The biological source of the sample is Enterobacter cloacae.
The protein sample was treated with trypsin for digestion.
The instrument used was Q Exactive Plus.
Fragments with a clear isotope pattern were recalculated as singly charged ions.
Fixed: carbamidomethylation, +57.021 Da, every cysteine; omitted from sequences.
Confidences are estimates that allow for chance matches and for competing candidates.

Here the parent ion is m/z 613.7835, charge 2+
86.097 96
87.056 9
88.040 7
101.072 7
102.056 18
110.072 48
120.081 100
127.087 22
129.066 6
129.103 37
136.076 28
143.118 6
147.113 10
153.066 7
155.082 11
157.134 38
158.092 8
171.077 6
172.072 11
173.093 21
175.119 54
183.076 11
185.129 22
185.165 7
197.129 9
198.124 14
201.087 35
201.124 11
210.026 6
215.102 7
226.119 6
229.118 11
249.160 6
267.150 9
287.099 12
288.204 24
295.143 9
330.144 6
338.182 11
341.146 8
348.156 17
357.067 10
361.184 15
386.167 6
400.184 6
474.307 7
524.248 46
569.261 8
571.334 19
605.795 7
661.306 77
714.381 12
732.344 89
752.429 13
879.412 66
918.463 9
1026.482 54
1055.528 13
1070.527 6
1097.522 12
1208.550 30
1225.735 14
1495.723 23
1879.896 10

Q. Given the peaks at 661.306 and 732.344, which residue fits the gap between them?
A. Observed difference: 71.038. Matching residue: alanine (A). Residue mass: 71.037.

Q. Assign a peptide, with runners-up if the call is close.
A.
#1 EAFFAHYGER | very high

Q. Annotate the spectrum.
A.
102.056: a1
110.072: imm H
120.081: imm F
136.076: imm Y
158.092: y1-NH3
173.093: a2
175.119: y1
183.076: b2-H2O
201.087: b2
267.150: internal FF-CO
295.143: internal FF
330.144: b3-H2O
348.156: b3
361.184: y3
524.248: y4
661.306: y5
732.344: y6
879.412: y7
1026.482: y8
1097.522: y9

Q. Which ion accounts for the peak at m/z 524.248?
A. The peak at m/z 524.248 is y4: the last 4 residues (YGER), charge 1+.

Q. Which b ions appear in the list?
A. b2 and b3.

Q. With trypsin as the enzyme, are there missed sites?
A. The peptide contains none.